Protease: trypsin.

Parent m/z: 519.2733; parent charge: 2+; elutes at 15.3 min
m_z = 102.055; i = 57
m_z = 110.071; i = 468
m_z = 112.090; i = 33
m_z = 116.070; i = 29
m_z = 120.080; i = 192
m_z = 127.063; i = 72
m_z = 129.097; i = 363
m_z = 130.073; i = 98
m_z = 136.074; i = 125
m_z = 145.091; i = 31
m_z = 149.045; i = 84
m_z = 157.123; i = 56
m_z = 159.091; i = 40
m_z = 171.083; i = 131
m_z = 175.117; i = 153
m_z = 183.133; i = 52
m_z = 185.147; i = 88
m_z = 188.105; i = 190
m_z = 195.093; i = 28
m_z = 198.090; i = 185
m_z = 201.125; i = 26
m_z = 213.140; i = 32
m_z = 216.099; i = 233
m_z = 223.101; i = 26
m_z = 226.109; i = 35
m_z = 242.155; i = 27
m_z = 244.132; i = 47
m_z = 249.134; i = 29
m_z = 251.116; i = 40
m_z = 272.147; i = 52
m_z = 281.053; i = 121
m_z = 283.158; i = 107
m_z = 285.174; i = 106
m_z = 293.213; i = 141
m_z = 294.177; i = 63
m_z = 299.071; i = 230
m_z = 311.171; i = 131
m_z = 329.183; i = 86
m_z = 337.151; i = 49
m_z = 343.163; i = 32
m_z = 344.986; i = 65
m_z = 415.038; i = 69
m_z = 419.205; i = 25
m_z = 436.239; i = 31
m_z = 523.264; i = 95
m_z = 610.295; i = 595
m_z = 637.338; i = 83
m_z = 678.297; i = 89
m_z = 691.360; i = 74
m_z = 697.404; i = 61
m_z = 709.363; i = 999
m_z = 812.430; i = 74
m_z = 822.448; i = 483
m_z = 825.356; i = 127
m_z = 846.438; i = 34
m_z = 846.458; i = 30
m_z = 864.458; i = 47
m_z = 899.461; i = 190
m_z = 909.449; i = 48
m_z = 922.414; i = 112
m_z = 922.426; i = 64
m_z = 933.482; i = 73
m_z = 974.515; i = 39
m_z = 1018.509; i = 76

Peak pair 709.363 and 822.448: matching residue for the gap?
The difference is 113.085, which corresponds to leucine or isoleucine (L/I), residue mass 113.084.

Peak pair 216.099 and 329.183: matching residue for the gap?
The residue mass of leucine or isoleucine (L/I) is 113.084, which matches the gap of 113.084.

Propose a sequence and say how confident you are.
NTIVSSFNR (almost certain, 99%)

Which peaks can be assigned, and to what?
120.080 is imm. F, 175.117 is y1, 188.105 is a2, 198.090 is b2-H2O, 216.099 is b2, 311.171 is b3-H2O, 329.183 is b3, 419.205 is y3-NH3, 523.264 is y4, 610.295 is y5, 709.363 is y6, 822.448 is y7

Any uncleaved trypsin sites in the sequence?
No.

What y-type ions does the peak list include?
y1, y4, y5, y6 and y7.

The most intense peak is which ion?
Peak at m/z 709.363, assigned y6: the last 6 residues (VSSFNR), charge 1+.